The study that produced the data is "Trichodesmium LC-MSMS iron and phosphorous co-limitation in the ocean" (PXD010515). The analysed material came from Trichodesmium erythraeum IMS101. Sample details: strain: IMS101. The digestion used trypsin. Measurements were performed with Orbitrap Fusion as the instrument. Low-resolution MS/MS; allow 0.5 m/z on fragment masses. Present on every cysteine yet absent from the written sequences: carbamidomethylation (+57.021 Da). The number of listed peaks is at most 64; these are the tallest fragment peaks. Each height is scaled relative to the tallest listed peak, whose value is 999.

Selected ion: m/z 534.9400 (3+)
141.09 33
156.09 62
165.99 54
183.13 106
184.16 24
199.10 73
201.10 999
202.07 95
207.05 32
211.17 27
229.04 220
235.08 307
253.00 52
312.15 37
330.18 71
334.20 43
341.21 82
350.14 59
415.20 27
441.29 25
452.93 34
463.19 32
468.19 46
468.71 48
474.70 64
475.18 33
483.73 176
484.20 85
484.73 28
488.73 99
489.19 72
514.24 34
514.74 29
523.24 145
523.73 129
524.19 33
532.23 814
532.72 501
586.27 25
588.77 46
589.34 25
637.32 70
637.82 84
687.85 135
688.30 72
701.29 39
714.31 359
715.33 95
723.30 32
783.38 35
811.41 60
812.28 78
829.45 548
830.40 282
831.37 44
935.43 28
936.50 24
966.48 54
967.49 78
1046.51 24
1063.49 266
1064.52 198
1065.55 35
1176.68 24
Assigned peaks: 201.10 a2+, 532.23 y9++, 829.45 y7+, 714.31 y6+, 830.40 y7+ M+1, 1063.49 y9+, 229.04 b2+, 1064.52 y9+ M+1, 483.73 y8++, 523.24 b5-NH3+ or y9-H2O++, 687.85 y12++, 715.33 y6+ M+1, 637.82 y11++, 341.21 y3+, 330.18 b3+, 966.48 y8+, 588.77 y10++, 312.15 b3-H2O+, 211.17 b2-H2O+, 415.20 y7++, 1176.68 y10+
Peptide: DITPIPHN[+0.9840]GCRPPK
ID confidence: good
PTMs: deamidation on N8
Chemical formula: C69H111N21O21S
Mass error: -0.2 ppm
Bonds covered: 8 of 13
From protein: Small ribosomal subunit protein uS11 (rpsK, Q110D0)
Residues: 114-127
Precursor neutral mass: 1601.798 Da
Order not fixed by the main ion series: D1-I2, G9-R11, P12-K14